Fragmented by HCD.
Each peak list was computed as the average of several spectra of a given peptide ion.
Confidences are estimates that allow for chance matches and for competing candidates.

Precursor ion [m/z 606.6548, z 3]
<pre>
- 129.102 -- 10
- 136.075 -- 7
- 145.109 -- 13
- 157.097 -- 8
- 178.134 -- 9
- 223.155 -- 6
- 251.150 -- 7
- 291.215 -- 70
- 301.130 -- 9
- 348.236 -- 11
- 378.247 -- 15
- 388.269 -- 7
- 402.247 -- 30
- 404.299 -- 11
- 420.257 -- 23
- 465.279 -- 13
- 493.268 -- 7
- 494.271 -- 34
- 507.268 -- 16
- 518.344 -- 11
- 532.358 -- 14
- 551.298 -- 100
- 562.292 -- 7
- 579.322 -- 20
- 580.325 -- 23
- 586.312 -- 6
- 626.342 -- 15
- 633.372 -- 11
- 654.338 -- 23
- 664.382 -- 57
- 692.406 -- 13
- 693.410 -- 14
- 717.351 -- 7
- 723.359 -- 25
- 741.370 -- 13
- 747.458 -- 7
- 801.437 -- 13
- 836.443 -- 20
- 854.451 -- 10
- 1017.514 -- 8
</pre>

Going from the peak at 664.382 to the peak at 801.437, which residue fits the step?
The distance between the peaks is 137.055, which fits the residue mass of histidine (H), 137.059.

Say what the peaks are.
291.215	y1
420.257	y2
551.298	y3
664.382	y4
801.437	y5
507.268	b3
654.338	b4
741.370	b5
854.451	b6
1017.514	b7
402.247	y2-H2O
723.359	b5-H2O
836.443	b6-H2O
626.342	a4
223.155	internal HI-CO
251.150	internal HI
301.130	internal YH
136.075	immonium Y
145.109	intact tag

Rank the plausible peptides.
  [iTRAQ4plex]-FTNFSLYHIMEK[iTRAQ4plex]	very strong

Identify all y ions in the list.
y1, y2, y3, y4 and y5.

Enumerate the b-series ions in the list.
b3, b4, b5, b6 and b7.

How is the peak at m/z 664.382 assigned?
The signal at m/z 664.382 is annotated y4: the last 4 residues (IMEK), charge 1+.